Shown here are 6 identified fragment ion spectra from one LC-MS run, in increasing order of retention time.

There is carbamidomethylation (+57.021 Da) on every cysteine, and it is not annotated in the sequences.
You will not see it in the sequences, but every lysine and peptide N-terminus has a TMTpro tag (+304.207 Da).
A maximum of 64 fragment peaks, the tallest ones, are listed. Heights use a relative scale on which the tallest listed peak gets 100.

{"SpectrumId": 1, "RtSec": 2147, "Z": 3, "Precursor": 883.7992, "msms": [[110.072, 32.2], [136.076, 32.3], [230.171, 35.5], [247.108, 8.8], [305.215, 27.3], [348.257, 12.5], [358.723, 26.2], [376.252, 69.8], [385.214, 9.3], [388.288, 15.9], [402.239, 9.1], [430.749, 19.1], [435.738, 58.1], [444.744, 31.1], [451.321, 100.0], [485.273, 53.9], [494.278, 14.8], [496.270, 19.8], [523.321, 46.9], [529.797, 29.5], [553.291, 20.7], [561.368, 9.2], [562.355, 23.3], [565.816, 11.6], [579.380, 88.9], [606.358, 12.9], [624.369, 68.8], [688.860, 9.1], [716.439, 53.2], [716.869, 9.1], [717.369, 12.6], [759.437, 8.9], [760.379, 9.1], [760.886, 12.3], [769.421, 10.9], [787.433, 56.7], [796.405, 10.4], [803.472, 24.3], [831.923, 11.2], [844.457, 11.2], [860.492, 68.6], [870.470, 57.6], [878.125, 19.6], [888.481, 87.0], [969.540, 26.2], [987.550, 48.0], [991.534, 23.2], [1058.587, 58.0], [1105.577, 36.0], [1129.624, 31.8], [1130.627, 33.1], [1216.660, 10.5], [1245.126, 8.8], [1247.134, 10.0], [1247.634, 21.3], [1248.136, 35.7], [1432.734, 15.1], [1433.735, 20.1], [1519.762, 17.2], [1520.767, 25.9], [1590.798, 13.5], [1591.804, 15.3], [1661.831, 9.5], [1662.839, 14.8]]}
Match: AFTYTVAASGGGGVNMGSHQK at M+1
Assignment confidence: 0.99
Could also be: -
Interpreted peaks: y1 +K = 451.321 | y2 +Q = 579.380 | y3 +H = 716.439 | y3^2 = 358.723 | y4 +S = 803.472 | y4^2 = 402.239 | y5 +G = 860.492 | y5^2 = 430.749 | y6 +M = 991.534 | y6^2 = 496.270 | y7 +N = 1105.577 | y7^2 = 553.291 | y12 = 1432.734 | y12^2 = 716.869 | y13 +S = 1519.762 | y13^2 = 760.379 | y14 +A = 1590.798 | y15 +A = 1661.831 | b1 +A = 376.252 | b2 +F = 523.321 | b3 +T = 624.369 | b4 +Y = 787.433 | b5 +T = 888.481 | b6 +V = 987.550 | b7 +A = 1058.587 | b8 +A = 1129.624 | b9 +S = 1216.660 | y2-H2O = 561.368 | y2-NH3 = 562.355 | b3-H2O = 606.358 | b4-H2O = 769.421 | b5-H2O = 870.470 | b6-H2O = 969.540 | a1 = 348.257 | a4 = 759.437 | immonium H = 110.072 | immonium Y = 136.076 | intact tag = 305.215 | y12^2 13C = 717.369 | y13^2 13C = 760.886 | b8 13C = 1130.627 | y12 13C = 1433.735 | y13 13C = 1520.767 | y14 13C = 1591.804 | y15 13C = 1662.839

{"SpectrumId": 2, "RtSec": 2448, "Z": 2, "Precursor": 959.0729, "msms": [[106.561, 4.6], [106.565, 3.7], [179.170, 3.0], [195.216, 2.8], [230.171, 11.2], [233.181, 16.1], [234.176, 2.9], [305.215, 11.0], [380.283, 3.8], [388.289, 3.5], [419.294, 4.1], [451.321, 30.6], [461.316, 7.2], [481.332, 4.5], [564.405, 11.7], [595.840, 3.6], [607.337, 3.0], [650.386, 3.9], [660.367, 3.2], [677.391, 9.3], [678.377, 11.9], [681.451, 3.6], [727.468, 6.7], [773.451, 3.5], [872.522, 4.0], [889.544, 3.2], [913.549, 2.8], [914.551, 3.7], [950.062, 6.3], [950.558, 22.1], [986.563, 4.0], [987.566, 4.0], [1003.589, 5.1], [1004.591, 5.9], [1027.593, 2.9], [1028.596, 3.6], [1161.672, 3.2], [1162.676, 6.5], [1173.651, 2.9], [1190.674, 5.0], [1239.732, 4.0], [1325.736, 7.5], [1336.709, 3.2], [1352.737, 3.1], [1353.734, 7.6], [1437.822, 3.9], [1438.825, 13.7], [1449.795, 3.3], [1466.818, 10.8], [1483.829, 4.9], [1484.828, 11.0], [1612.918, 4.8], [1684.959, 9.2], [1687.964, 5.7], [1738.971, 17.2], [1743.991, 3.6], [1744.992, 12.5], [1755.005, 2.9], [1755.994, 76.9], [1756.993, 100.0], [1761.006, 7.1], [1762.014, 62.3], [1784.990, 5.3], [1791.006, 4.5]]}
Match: RSELVNWYLK at M+1
Assignment confidence: 0.99
Could also be: -
Interpreted peaks: y1 +K = 451.321 | y2 +L = 564.405 | y3 +Y = 727.468 | y4 +W = 913.549 | y5 +N = 1027.593 | b1 +R = 461.316 | b3 +SE = 677.391 | b5 +LV = 889.544 | b6 +N = 1003.589 | b8 +WY = 1352.737 | b3-NH3 = 660.367 | b4-NH3 = 773.451 | b5-NH3 = 872.522 | b6-NH3 = 986.563 | prec-NH3^2 = 950.062 | intact tag = 305.215 | y4 13C = 914.551 | prec-NH3^2 13C = 950.558 | b6-NH3 13C = 987.566 | b6 13C = 1004.591 | y5 13C = 1028.596 | b8 13C = 1353.734

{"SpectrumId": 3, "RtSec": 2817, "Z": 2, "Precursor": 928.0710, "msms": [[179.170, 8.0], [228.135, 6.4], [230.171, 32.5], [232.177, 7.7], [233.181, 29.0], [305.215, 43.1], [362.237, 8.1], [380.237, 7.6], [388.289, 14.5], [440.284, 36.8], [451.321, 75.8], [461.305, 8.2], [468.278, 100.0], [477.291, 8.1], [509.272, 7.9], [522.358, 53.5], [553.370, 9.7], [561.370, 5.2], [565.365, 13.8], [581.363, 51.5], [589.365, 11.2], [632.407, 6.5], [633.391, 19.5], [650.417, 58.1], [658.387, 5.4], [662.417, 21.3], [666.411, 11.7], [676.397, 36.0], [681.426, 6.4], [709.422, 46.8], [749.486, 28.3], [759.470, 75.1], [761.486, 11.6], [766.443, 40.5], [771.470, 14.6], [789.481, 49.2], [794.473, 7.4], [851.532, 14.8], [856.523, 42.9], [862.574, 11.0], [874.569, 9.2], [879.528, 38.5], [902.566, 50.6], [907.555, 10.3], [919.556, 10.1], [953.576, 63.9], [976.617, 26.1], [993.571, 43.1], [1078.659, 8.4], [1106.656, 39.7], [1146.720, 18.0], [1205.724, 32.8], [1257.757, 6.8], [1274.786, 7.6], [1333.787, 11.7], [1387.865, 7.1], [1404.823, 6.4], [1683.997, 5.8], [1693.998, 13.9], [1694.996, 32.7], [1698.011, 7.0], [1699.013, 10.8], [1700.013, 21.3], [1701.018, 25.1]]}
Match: YIQGINLVQAK
Assignment confidence: 0.99
Could also be: -
Interpreted peaks: y1 +K = 451.321 | y2 +A = 522.358 | y3 +Q = 650.417 | y4 +V = 749.486 | y5 +L = 862.574 | y6 +N = 976.617 | y8 +GI = 1146.720 | y9 +Q = 1274.786 | y10 +I = 1387.865 | b1 +Y = 468.278 | b2 +I = 581.363 | b3 +Q = 709.422 | b4 +G = 766.443 | b5 +I = 879.528 | b6 +N = 993.571 | b7 +L = 1106.656 | b8 +V = 1205.724 | b9 +Q = 1333.787 | b10 +A = 1404.823 | y3-H2O = 632.407 | y3-NH3 = 633.391 | y9-NH3 = 1257.757 | a1 = 440.284 | a2 = 553.370 | a3 = 681.426 | a5 = 851.532 | a7 = 1078.659 | prec-NH3^2 = 919.556 | internal IN = 228.135 | intact tag = 305.215

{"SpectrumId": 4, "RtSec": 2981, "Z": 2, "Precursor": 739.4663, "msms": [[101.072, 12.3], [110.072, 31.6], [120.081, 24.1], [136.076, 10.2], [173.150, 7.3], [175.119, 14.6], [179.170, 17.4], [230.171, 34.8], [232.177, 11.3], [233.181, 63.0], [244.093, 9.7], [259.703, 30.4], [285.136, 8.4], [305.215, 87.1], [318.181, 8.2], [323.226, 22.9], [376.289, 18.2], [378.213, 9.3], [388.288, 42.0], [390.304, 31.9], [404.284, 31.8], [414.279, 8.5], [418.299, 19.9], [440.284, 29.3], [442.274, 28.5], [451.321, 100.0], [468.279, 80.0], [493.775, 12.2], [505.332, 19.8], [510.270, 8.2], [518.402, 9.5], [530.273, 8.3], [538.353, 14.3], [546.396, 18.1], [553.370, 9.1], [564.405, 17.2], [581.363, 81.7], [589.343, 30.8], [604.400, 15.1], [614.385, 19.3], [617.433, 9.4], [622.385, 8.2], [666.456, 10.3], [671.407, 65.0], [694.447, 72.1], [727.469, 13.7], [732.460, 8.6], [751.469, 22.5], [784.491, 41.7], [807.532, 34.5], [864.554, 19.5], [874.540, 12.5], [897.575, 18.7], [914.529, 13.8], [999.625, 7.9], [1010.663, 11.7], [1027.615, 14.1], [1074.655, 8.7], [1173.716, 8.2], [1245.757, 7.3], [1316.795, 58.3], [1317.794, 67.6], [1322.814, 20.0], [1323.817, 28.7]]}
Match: YLLLGYK
Assignment confidence: 0.99
Could also be: -
Interpreted peaks: y1 +K = 451.321 | y2 +Y = 614.385 | y3 +G = 671.407 | y4 +L = 784.491 | y5 +L = 897.575 | y6 +L = 1010.663 | b1 +Y = 468.279 | b2 +L = 581.363 | b3 +L = 694.447 | b4 +L = 807.532 | b5 +G = 864.554 | b6 +Y = 1027.615 | a1 = 440.284 | a2 = 553.370 | a3 = 666.456 | a6 = 999.625 | immonium Y = 136.076 | intact tag = 305.215

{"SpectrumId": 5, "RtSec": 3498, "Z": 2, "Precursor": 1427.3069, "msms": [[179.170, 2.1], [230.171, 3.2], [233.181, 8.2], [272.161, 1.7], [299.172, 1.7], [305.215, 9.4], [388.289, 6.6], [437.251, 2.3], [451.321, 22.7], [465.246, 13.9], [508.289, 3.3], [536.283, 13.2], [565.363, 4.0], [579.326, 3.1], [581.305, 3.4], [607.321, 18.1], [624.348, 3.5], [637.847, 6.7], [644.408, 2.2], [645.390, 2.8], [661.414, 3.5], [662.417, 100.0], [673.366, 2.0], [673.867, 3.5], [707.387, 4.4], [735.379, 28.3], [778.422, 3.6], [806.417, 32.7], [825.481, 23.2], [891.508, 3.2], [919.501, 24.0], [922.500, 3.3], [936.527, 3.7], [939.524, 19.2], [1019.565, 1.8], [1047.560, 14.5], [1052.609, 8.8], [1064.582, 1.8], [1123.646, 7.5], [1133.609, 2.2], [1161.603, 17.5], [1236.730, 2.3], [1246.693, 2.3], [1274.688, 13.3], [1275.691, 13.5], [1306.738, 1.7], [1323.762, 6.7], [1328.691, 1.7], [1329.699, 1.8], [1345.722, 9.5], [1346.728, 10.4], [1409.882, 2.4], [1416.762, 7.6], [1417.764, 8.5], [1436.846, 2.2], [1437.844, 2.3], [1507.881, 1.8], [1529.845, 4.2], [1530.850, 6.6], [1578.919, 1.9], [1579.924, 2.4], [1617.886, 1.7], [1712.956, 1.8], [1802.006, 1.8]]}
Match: CAAQALQNIAAISLAINYPNK at M+1
Assignment confidence: 0.99
Could also be: -
Interpreted peaks: y1 +K = 451.321 | y2 +N = 565.363 | y3 +P = 662.417 | y4 +Y = 825.481 | y5 +N = 939.524 | y6 +I = 1052.609 | y7 +A = 1123.646 | y8 +L = 1236.730 | y9 +S = 1323.762 | y10 +I = 1436.846 | y11 +A = 1507.881 | y12 +A = 1578.919 | b1 +C = 465.246 | b2 +A = 536.283 | b3 +A = 607.321 | b4 +Q = 735.379 | b5 +A = 806.417 | b6 +L = 919.501 | b7 +Q = 1047.560 | b8 +N = 1161.603 | b9 +I = 1274.688 | b10 +A = 1345.722 | b11 +A = 1416.762 | b12 +I = 1529.845 | y3-H2O = 644.408 | y3-NH3 = 645.390 | y5-NH3 = 922.500 | y9-NH3 = 1306.738 | b10-NH3 = 1328.691 | a1 = 437.251 | a2 = 508.289 | a3 = 579.326 | a4 = 707.387 | a5 = 778.422 | a6 = 891.508 | a7 = 1019.565 | a8 = 1133.609 | a9 = 1246.693 | internal AIS = 272.161 | internal NIA = 299.172 | intact tag = 305.215 | b9 13C = 1275.691 | b10-NH3 13C = 1329.699 | b10 13C = 1346.728 | b11 13C = 1417.764 | y10 13C = 1437.844 | b12 13C = 1530.850 | y12 13C = 1579.924

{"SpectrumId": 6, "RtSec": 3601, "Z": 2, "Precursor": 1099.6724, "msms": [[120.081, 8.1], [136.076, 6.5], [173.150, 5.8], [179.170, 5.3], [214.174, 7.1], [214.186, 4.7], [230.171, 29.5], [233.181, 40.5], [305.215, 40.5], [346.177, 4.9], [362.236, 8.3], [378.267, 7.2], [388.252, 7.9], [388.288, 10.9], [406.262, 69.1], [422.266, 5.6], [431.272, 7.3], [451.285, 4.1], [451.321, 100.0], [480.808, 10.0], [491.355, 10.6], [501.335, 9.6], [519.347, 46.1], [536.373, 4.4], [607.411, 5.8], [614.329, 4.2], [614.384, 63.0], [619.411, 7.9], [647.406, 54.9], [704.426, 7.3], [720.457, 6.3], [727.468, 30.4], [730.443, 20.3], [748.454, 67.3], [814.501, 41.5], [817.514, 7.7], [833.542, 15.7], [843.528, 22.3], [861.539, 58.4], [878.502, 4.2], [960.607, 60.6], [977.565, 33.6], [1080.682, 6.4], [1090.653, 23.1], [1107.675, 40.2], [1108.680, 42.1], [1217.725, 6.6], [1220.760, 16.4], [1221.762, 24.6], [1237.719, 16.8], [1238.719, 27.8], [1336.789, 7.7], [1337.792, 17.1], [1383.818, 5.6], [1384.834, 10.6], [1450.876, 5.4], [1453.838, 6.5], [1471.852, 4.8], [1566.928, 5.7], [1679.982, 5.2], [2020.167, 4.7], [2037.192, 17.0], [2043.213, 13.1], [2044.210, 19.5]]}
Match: TIQTIVFLYSLYK at M+1
Assignment confidence: 0.90
Could also be: -
Interpreted peaks: y1 +K = 451.321 | y2 +Y = 614.384 | y3 +L = 727.468 | y4 +S = 814.501 | y5 +Y = 977.565 | y6 +L = 1090.653 | y7 +F = 1237.719 | y8 +V = 1336.789 | b1 +T = 406.262 | b2 +I = 519.347 | b3 +Q = 647.406 | b4 +T = 748.454 | b5 +I = 861.539 | b6 +V = 960.607 | b7 +F = 1107.675 | b8 +L = 1220.760 | b9 +Y = 1383.818 | b2-H2O = 501.335 | b4-H2O = 730.443 | b5-H2O = 843.528 | b10-NH3 = 1453.838 | a1 = 378.267 | a2 = 491.355 | a3 = 619.411 | a4 = 720.457 | a5 = 833.542 | immonium F = 120.081 | immonium Y = 136.076 | intact tag = 305.215 | b7 13C = 1108.680 | b8 13C = 1221.762 | y7 13C = 1238.719 | y8 13C = 1337.792

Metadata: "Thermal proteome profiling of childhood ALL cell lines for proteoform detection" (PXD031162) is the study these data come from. Sample source (organism): Homo sapiens. Protease for the digest: trypsin. The instrument was Q Exactive HF, and the fragmentation method was HCD.